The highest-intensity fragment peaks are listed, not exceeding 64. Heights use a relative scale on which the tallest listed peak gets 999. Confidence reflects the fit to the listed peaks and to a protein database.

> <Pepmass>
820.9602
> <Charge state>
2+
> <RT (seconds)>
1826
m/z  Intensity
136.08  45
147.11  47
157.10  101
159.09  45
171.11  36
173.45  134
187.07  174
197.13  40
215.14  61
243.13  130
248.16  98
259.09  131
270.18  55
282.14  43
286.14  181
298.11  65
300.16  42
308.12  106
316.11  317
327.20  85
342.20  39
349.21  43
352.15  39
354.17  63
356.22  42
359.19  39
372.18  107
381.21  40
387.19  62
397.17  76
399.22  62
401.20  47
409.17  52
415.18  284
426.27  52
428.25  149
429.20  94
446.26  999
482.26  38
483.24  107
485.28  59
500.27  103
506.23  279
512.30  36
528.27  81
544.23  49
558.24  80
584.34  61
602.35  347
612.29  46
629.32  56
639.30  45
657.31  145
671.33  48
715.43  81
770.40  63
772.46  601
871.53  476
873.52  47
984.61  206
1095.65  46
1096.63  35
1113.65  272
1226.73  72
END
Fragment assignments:
446.26  y4
772.46  y7
871.53  y8
602.35  y5
316.11  internal GEE
415.18  b4
1113.65  y10
984.61  y9
286.14  b3
187.07  internal GE
428.25  y4-H2O
657.31  b6
259.09  internal EE
243.13  internal EI
372.18  internal EEI
500.27  a5
157.10  b2
248.16  y2
327.20  internal GIK(fo)
715.43  y6
528.27  b5
397.17  b4-H2O
1226.73  y11
770.40  b7
387.19  a4
399.22  internal EIVG
215.14  internal EI-CO
584.34  y5-H2O
629.32  a6
270.18  internal IK(fo)
426.27  internal VGIK(fo)
147.11  y1
1095.65  y10-H2O
639.30  b6-H2O
282.14  internal PTT-H2O
349.21  y3
356.22  internal IEI
300.16  internal PTT
171.11  internal GI
1096.63  y10-NH3
Peptide call: VGEEIEIVGIK(fo)PTTK
Estimated confidence: 0.90
Precursor mass error: +1.6 ppm | Protein: Elongation factor Tu (tuf, Q8R603) | Residues the ladder does not order: V1-G2

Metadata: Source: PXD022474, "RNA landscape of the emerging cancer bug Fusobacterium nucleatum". Sample species: Fusobacterium nucleatum subsp. nucleatum ATCC 23726. Sample conditions: strain: ATCC 23726. Peptides were generated by digestion with trypsin. Tandem mass spectra were obtained on Orbitrap Fusion by means of HCD fragmentation.